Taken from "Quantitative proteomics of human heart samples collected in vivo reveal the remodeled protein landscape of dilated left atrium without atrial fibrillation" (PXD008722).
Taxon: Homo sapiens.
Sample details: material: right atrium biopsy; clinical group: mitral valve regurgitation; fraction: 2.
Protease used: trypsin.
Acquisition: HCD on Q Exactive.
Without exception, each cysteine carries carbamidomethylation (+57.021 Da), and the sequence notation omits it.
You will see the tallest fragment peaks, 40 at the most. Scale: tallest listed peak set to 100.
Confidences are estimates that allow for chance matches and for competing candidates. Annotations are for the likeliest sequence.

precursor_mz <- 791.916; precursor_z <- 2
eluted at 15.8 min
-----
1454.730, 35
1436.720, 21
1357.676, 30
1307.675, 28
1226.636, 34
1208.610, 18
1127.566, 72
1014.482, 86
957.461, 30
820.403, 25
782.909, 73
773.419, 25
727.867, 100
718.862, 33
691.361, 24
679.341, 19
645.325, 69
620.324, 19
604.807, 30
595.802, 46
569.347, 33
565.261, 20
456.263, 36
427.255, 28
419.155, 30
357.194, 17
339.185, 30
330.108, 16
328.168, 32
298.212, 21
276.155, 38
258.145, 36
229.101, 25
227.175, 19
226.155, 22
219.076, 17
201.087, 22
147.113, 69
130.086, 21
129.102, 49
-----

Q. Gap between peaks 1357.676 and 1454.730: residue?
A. Taking the difference yields 97.054, in agreement with proline (P), residue mass 97.053.

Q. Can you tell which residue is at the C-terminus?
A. Lysine, written K.

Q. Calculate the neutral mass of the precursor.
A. Applying (m/z − 1.00728) × 2 yields 1581.817 Da.

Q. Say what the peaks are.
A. {"y1-H2O": 129.10, "y1-NH3": 130.09, "y1": 147.11, "internal EA": 201.09, "b2": 226.16, "internal PM": 229.10, "y2-H2O": 258.15, "y2": 276.16, "internal PMV": 328.17, "b3-H2O": 339.19, "b3": 357.19, "b4": 456.26, "b5": 569.35, "b12-H2O(2+)": 595.80, "b12(2+)": 604.81, "y6": 620.32, "y13(2+)": 679.34, "y7": 691.36, "b14(2+)": 718.86, "y14(2+)": 727.87, "precursor-H2O(2+)": 782.91, "y8": 820.40, "y9": 957.46, "y10": 1014.48, "y11": 1127.57, "b12": 1208.61, "y12": 1226.64, "b13": 1307.68, "y13": 1357.68, "b14": 1436.72, "y14": 1454.73}

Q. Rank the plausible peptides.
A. KPMVLGHEASGTVEK, probability 0.99

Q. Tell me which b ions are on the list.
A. b2, b3, b4, b5, b12, b13 and b14.